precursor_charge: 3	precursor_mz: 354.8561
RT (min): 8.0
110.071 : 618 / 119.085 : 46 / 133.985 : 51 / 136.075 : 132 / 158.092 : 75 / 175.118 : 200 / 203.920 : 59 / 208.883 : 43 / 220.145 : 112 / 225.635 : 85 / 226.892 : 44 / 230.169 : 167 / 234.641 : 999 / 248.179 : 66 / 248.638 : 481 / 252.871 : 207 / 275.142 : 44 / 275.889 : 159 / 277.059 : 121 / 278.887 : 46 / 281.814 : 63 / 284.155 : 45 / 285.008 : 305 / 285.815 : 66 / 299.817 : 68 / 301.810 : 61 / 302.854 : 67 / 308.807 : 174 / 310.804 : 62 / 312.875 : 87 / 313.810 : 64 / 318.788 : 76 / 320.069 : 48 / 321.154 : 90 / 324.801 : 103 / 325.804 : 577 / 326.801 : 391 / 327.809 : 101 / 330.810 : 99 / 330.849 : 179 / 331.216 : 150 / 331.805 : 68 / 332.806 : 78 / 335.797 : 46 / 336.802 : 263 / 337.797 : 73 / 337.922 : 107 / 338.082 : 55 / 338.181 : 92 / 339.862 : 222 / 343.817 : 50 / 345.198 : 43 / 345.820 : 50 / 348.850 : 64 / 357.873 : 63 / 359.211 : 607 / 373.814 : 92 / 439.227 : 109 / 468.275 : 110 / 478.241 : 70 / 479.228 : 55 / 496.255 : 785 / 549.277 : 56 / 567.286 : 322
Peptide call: (+229.16)-EHAGTYR
Probability correct: 99%
Modified residues: a TMT 6/10/11-plex tag on the N-terminus
Monoisotopic mass: 1061.5457 Da
Precursor mass error: +0.7 ppm
Bonds covered: 6 of 6
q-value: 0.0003
Neutral mass: 1061.546 Da
Residues whose order the peaks leave open: none
Assigned peaks:
- imm. H, 110.07
- b1+, 359.21
- b2++, 248.64
- y5+, 567.29
- y1+, 175.12
- intact tag, 230.17
- a1+, 331.22
- imm. Y, 136.08
- a2+, 468.28
- y3+, 439.23
- y2+, 338.18
- y2-NH3+, 321.15
- y1-NH3+, 158.09
- y4-H2O+, 478.24
- precursor-H2O+++, 348.85
- y5-H2O+, 549.28
- b3++, 284.16
- y5-H2O++, 275.14

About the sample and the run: Species of origin: Mus musculus. The study compares brain proteomes of wobbler mice, a model of amyotrophic lateral sclerosis (ALS), with wild-type littermates. Samples were TMT-labelled, pooled and fractionated at high pH; each run is one fraction of the pooled mixture. Conditions of this sample: material: brain; tmt mix: wobbler and wild type; fraction: 12. Enzyme: trypsin. The peptides were measured on Q Exactive.